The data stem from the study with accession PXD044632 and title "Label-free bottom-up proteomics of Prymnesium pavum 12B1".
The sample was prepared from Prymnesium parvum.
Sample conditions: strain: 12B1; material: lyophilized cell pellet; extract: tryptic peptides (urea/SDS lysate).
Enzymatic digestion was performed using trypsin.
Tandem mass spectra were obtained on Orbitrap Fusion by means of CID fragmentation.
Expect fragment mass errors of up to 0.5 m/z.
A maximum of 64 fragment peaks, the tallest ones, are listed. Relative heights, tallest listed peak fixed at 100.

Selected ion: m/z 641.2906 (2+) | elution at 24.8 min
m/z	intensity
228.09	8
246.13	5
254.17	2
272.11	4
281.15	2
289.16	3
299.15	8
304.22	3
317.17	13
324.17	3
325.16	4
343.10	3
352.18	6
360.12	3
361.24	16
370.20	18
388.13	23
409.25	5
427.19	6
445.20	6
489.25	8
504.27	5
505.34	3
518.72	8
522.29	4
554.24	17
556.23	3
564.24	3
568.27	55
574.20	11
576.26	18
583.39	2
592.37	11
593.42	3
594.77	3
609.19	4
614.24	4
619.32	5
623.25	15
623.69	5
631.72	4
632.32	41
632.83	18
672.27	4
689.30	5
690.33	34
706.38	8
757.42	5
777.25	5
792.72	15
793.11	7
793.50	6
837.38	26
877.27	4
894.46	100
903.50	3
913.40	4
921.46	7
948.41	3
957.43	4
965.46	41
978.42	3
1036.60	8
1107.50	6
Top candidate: SSAAAGFNSQGER (secure, 99%)
Mods: none | Theoretical neutral mass: 1280.5745 Da | Intensity explained: 69% | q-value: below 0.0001 | Protein match: Uncharacterized protein (AB1Y20_016997, A0AB34I833) | Residues: 69-81 | Protein's organism: Prymnesium parvum | Precursor neutral mass: 1280.567 Da | Order not fixed by the main ion series: E12-R13
Fragment assignments: 228.09 = b3-18 | 246.13 = b3 | 289.16 = a4 | 299.15 = b4-18 | 304.22 = y2 | 317.17 = b4 | 343.10 = y3-18 | 360.12 = a5 | 361.24 = y3 | 370.20 = b5-18 | 388.13 = b5 | 427.19 = b6-18 | 445.20 = b6 | 489.25 = y4 | 518.72 = y10(2+) | 554.24 = y11(2+) | 574.20 = b7-18 | 576.26 = y5 | 592.37 = b7 | 593.42 = b7 13C | 632.32 = p-18(2+) | 672.27 = y6-18 | 689.30 = b8-17 | 690.33 = y6 | 706.38 = b8 | 837.38 = y7 | 894.46 = y8 | 903.50 = b10-18 | 921.46 = b10 | 948.41 = y9-17 | 965.46 = y9 | 978.42 = b11 | 1036.60 = y10